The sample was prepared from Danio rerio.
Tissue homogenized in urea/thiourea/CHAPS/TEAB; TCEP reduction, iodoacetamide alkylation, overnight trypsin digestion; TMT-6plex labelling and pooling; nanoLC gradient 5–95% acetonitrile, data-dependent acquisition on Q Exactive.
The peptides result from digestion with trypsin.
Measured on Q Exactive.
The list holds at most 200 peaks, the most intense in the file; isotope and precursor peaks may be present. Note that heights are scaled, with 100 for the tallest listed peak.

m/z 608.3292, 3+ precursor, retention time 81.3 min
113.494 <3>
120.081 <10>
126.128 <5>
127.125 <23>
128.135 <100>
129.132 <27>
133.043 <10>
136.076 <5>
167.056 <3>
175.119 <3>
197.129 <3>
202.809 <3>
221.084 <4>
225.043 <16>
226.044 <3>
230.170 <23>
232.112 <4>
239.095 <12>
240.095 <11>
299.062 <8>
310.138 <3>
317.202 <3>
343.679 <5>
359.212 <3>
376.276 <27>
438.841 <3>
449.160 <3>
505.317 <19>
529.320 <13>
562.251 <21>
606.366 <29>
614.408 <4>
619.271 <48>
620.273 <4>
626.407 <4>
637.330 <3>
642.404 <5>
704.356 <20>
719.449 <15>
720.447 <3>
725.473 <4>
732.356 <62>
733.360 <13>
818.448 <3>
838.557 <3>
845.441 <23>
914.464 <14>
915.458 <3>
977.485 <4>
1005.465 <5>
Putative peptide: [+229.1629]-GC[+57.0215]DGILC[+57.0215]VLTEK[+229.1629]
Certainty: secure
Chemical formula: C72[13C]8H137N17[15N]2O24S2
Theoretical neutral mass: 1821.9734 Da
Mass error: -4.2 ppm
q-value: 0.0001
Protein's organism: Danio rerio
Order not fixed by the main ion series: G1-D3
Peak annotations: reporter ion at 128.135, b5 at 732.356, b4 at 619.271, y3 at 606.366, y1 at 376.276, reporter ion at 129.132, reporter ion at 127.125, b6 at 845.441, cleaved tag at 230.170, b3 at 562.251, a5 at 704.356, y2 at 505.317, y4 at 719.449, b5 M+1 at 733.360, C(cam) immonium at 133.043, b7 at 1005.465, reporter ion at 126.128, b4 M+1 at 620.273, y4 M+1 at 720.447